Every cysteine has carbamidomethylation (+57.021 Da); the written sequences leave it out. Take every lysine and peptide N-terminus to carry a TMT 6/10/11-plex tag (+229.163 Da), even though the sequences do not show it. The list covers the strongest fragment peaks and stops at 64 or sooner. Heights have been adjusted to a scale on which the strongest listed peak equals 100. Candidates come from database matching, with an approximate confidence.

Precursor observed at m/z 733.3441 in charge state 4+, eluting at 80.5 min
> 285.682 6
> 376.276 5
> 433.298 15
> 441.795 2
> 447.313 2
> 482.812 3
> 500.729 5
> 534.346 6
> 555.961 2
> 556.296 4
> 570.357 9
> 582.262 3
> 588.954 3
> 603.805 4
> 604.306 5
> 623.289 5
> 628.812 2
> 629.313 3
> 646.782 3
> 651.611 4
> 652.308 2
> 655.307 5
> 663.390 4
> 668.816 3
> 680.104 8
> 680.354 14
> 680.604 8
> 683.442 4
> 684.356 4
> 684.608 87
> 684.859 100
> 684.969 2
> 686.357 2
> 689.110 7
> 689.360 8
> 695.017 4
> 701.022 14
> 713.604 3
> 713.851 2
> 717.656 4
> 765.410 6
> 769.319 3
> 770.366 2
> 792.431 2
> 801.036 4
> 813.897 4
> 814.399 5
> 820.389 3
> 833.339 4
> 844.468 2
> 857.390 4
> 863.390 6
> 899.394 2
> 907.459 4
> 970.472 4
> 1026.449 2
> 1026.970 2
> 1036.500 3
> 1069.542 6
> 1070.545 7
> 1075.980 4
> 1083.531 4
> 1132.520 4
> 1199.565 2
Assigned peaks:
y1 376.276
y2 433.298
y3 570.357
y3(2+) 285.682
y4 683.442
b3 623.289
b5 857.390
b6 970.472
b7 1069.542
b8(2+) 603.805
y7-H3PO4(2+) 482.812
y10-NH3(2+) 713.851
y12-H3PO4(2+) 813.897
b8(2+) isotope 604.306
y12-H3PO4(2+) isotope 814.399
b7 isotope 1070.545
Top candidate: DYDAYLVHS[Phospho]NEHDT[Phospho]VVLHGK - firm, 99%
Mods: phosphorylation on S9 and phosphorylation on T14
Formula: C118[13C]8H192N30[15N]2O44P2
Theoretical neutral mass: 2929.3455 Da
Mass error: +0.6 ppm
Explained intensity: 19%
Backbone bonds with an ion: 9 of 19
Protein's organism: Plasmodium falciparum
Precursor neutral mass: 2929.347 Da
Residues the ladder does not order: D1-D3, A4-Y5, S9-V16

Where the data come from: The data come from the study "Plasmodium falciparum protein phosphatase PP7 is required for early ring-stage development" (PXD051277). This sample is of Plasmodium falciparum 3D7 origin. Recorded for this sample: strain: 3D7 DiCre PP7-HA:loxP; material: schizonts (saponin-lysed parasite pellet); medium: RPMI 1640 with Albumax II in human erythrocytes; extract: SMOAC phosphopeptide enrichment, basic reversed-phase fractionation; tmt channels: vehicle (DMSO) vs rapamycin-induced PP7 disruption, 5 each; fraction: fraction 4. Proteins were digested with trypsin. Tandem mass spectra were obtained on Orbitrap Eclipse by means of CID fragmentation.